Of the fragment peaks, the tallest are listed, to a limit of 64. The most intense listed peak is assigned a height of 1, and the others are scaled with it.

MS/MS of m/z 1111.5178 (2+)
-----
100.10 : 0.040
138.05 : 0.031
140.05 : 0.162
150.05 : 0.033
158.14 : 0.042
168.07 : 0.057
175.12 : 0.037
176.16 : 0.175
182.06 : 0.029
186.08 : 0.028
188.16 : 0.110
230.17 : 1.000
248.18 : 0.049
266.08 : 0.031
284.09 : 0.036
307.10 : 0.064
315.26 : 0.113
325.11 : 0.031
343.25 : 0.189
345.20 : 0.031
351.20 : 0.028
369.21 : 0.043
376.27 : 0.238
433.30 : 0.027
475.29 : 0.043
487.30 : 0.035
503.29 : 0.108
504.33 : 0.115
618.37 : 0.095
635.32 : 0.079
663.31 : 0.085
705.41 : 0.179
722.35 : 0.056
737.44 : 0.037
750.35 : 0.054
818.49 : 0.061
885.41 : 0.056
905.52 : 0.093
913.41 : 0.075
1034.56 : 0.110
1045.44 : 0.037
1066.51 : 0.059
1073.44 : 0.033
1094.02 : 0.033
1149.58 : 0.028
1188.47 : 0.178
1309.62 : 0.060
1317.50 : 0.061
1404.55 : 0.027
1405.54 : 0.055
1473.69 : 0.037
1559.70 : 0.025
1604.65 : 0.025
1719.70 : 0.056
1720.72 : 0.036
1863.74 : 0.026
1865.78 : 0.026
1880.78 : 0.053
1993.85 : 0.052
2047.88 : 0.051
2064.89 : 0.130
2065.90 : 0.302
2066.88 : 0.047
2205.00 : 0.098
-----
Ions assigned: y1 +K[+229.1629] = 376.27; y2 +Q = 504.33; y3 +N = 618.37; y4 +S = 705.41; y5 +L = 818.49; y6 +S = 905.52; y7 +E = 1034.56; y8 +D = 1149.58; y9 +C[+57.0215] = 1309.62; y11 +SY = 1559.70; b1 +[+229.1629]-L = 343.25; b2 +C[+57.0215] = 503.29; b3 +C[+57.0215] = 663.31; b4 +S = 750.35; b5 +Y = 913.41; b6 +C[+57.0215] = 1073.44; b7 +D = 1188.47; b8 +E = 1317.50; b9 +S = 1404.55; b11 +LS = 1604.65; y2-NH3 = 487.30; a1 = 315.26; a2 = 475.29; a3 = 635.32; a4 = 722.35; a5 = 885.41; a6 = 1045.44; cleaved tag = 230.17
Peptide: [+229.1629]-LC[+57.0215]C[+57.0215]SYC[+57.0215]DESLSNQK[+229.1629]
Estimated confidence: 99%
Modifications: a TMT 6/10/11-plex tag on the N-terminus, carbamidomethylation on C2, carbamidomethylation on C3, carbamidomethylation on C6 and a TMT 6/10/11-plex tag on K14 | Calculated monoisotopic mass: 2221.0219 Da | Bond coverage: 13 of 13 | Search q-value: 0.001

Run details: In terms of species, the sample is from Nematostella vectensis. The peptides come from proteins digested with trypsin. Mass spectrometer: Q Exactive.